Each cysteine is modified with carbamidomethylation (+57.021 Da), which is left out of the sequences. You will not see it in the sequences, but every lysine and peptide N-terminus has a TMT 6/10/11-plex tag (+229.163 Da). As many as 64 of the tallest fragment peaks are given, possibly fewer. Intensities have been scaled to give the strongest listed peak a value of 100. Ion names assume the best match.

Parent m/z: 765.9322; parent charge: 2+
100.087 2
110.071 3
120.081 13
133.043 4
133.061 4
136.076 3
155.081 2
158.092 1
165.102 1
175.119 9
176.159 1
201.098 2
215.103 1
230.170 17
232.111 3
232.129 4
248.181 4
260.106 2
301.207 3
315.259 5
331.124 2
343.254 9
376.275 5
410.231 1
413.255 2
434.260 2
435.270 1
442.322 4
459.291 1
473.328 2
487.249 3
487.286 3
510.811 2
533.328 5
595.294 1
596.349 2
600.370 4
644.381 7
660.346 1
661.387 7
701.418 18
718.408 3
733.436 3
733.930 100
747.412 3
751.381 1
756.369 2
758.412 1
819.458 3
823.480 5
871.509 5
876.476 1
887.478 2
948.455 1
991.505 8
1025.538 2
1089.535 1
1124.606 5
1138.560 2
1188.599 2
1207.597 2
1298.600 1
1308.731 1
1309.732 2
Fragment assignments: 158.092 -> y1-17; 175.119 -> y1; 230.170 -> tag ion; 315.259 -> a1; 343.254 -> b1; 442.322 -> b2; 596.349 -> y6-64; 644.381 -> b4; 660.346 -> y6; 733.930 -> p-64^2+; 823.480 -> y8-64; 871.509 -> b6; 887.478 -> y8; 1025.538 -> y10-64; 1089.535 -> y10; 1124.606 -> y11-64; 1188.599 -> y11
Rank 1: IVSDLNPGLAM[Oxidation]R [0.90]
PTMs: oxidation on M11 | Molecular formula: C63[13C]4H116N17[15N]O20S | Monoisotopic mass: 1529.8439 Da | Precursor error: +3.9 ppm | Intensity explained: 54% | Backbone bonds with an ion: 5 of 11 | Residues the ladder does not order: S3-D4, L5-N6, P7-M11

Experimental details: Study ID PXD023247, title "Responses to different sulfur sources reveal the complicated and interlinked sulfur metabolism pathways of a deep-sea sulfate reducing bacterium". The biological material was derived from Oceanidesulfovibrio marinus. Conditions of this sample: run type: fraction series; strain: CS1; material: cells. enzyme=trypsin. MS2 spectra: HCD, acquired on Q Exactive Plus.